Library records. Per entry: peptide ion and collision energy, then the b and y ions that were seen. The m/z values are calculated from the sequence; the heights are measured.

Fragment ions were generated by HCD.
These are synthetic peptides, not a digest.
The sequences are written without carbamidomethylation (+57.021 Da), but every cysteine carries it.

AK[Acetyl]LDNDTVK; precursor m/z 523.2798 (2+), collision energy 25
147.113 4 y1
242.150 56 b2
246.181 2 y2
347.229 2 y3
355.234 9 b3
462.256 1 y4
470.261 2 b4
487.761 20 y8++
576.299 6 y5
691.326 30 y6
699.331 1 b6
804.410 100 y7

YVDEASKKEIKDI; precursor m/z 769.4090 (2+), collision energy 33
247.129 11 y2
263.139 62 b2
375.224 59 y3
378.166 50 b3
488.308 15 y4
507.209 22 b4
580.830 19 y10++
582.301 16 b10++
638.343 59 y11++
646.348 100 b11++
687.877 22 y12++
703.862 68 b12++
745.445 24 y6
873.540 10 y7
921.468 14 b8
960.572 26 y8
1031.609 42 y9
1050.510 46 b9
1160.652 16 y10
1163.594 47 b10
1275.679 72 y11

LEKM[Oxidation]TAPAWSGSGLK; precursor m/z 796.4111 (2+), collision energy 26
371.229 14 b3
518.264 10 b4
548.304 14 y6
619.312 10 b5
675.348 81 y13++
690.349 24 b6
739.869 10 y14++
787.402 29 b7
902.473 100 y9
973.510 29 y10
1074.558 38 y11
1221.593 24 y12

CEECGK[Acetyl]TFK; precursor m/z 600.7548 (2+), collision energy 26
147.113 12 y1
290.081 56 b2
294.181 15 y2
391.697 4 y6++
395.229 23 y3
419.123 28 b3
456.218 3 y7++
565.334 7 y4
579.154 6 b4
622.356 43 y5
636.175 2 b5
782.387 56 y6
806.281 4 b6
907.328 3 b7
911.429 100 y7
1040.472 14 y8
1054.397 1 b8

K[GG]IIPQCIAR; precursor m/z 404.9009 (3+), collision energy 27
175.119 14 y1
180.124 1 y3++
246.156 32 y2
260.139 6 y4++
283.687 1 b4++
347.716 4 b5++
356.229 49 b2
359.240 50 y3
372.695 63 y6++
427.731 2 b6++
429.237 3 y7++
469.313 82 b3
519.271 100 y4
566.366 7 b4
647.329 18 y5
694.425 12 b5
744.382 59 y6
854.455 3 b6